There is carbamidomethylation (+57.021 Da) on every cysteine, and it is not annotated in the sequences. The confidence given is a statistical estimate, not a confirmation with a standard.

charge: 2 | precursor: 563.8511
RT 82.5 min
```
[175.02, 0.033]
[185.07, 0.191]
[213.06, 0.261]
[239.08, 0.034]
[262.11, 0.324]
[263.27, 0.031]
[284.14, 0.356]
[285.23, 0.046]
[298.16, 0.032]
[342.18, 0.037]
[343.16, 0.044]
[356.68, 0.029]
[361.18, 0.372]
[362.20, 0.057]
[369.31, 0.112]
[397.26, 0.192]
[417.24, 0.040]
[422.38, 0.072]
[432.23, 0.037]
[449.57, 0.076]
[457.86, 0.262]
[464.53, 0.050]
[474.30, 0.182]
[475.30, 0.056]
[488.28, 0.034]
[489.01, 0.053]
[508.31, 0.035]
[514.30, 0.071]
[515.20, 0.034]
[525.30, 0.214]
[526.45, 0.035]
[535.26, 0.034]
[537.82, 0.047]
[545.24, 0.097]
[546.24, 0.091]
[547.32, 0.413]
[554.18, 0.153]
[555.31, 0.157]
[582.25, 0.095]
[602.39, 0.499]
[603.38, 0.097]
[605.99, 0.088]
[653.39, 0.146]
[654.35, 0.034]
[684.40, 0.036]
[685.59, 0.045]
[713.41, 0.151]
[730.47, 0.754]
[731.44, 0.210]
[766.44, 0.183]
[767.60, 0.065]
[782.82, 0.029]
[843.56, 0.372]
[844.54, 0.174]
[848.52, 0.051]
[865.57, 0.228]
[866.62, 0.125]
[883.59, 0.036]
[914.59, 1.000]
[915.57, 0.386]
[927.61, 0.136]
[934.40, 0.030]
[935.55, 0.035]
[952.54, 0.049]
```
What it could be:
  VLALQQIVSR: high
Mods: none | Molecular formula: C50H91N15O14 | Precursor error: +0.6 ppm | Matched intensity: 79% | Bonds covered: 9 of 9 | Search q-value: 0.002 | Protein match: Amidohydrolase (HNR31_001580, A0A7W0C050) | Protein positions: 216-225 | Species: Thermaerobacillus caldiproteolyticus | Precursor neutral mass: 1125.688 Da | Order not shown by the fragments: none
Peak assignments: 175.02 y1; 262.11 y2; 361.18 y3; 474.30 y4; 602.39 y5; 730.47 y6; 843.56 y7; 422.38 y7^2+; 914.59 y8; 457.86 y8^2+; 514.30 y9^2+; 213.06 b2; 284.14 b3; 397.26 b4; 525.30 b5; 653.39 b6; 766.44 b7; 865.57 b8; 952.54 b9; 343.16 y3-H2O; 713.41 y6-NH3; 508.31 b5-NH3; 848.52 b8-NH3; 935.55 b9-NH3; 185.07 a2; 369.31 a4; 362.20 y3 isotope; 475.30 y4 isotope; 526.45 b5 isotope; 603.38 y5 isotope; 654.35 b6 isotope; 731.44 y6 isotope; 767.60 b7 isotope; 844.54 y7 isotope; 866.62 b8 isotope; 915.57 y8 isotope

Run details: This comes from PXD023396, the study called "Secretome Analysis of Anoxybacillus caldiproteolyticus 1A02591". Sample organism: Thermaerobacillus caldiproteolyticus. Secreted proteases of a thermophilic deep-sea hydrothermal vent bacterium were surveyed to understand its role in organic nitrogen degradation. The strain was grown in casein medium and the culture supernatant proteome was analysed in a single run. Recorded for this sample: strain: 1A02591; material: culture supernatant (secretome); medium: casein medium (0.3% casein, 0.2% yeast extract, artificial seawater, pH 7.5); time: 12 h growth at 55°C; extract: TCA/acetone precipitated proteins, trypsin digest; genome: JAEILW000000000. Proteolytic enzyme: trypsin. Peptides were fragmented with CID and the spectra were recorded on LTQ Orbitrap Elite. Fragments were measured at unit resolution, so match them within 0.5 m/z.